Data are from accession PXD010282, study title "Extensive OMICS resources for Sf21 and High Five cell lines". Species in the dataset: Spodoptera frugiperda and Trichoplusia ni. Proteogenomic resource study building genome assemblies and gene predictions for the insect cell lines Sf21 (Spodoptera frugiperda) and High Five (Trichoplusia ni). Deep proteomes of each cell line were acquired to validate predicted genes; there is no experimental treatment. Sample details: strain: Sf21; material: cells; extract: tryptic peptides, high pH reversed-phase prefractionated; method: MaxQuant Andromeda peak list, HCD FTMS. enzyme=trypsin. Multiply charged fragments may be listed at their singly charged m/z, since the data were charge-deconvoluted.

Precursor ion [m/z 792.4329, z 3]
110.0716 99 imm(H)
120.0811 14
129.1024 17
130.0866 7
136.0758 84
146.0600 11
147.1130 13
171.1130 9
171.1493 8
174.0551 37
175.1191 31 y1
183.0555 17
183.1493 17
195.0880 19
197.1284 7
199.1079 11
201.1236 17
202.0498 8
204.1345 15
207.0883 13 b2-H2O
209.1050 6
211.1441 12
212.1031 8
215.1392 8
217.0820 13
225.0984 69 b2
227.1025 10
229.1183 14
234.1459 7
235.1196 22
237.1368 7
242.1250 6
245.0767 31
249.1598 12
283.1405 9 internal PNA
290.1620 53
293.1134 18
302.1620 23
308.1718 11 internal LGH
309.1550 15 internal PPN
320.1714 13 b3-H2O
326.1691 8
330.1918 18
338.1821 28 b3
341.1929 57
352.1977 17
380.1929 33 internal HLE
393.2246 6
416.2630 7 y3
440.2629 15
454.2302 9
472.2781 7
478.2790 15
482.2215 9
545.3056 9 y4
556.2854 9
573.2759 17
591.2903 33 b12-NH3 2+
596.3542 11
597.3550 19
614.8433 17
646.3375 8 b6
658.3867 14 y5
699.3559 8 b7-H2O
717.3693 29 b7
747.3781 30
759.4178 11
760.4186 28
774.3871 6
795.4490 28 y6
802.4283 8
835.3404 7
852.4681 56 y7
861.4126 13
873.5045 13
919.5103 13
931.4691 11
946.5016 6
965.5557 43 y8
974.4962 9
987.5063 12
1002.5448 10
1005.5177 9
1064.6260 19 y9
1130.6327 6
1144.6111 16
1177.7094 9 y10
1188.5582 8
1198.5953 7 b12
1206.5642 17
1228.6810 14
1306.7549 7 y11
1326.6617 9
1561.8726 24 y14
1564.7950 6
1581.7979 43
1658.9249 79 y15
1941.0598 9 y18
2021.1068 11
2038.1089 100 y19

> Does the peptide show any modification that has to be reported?
Nope.

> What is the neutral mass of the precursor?
(m/z − 1.00728) × 3 = 2374.277 Da.

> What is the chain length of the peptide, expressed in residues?
Residue count: 22.

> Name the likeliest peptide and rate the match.
HSIPPNAPPSAELVLGHLEQLR
Reliability: 99%

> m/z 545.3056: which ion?
The m/z 545.3056 peak is y4, meaning the last 4 residues (EQLR), charge 1+.

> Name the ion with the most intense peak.
The ion at m/z 2038.1089 is y19, corresponding to the last 19 residues (PPNAPPSAELVLGHLEQLR), charge 1+.

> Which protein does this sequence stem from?
SOSS complex subunit A homolog (LOC118274269, A0A9R0DC80, Spodoptera frugiperda), residues 878 to 899 (other genes whose proteins hold it: 1).

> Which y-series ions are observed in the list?
y1, y3, y4, y5, y6, y7, y8, y9, y10, y11, y14, y15, y18 and y19.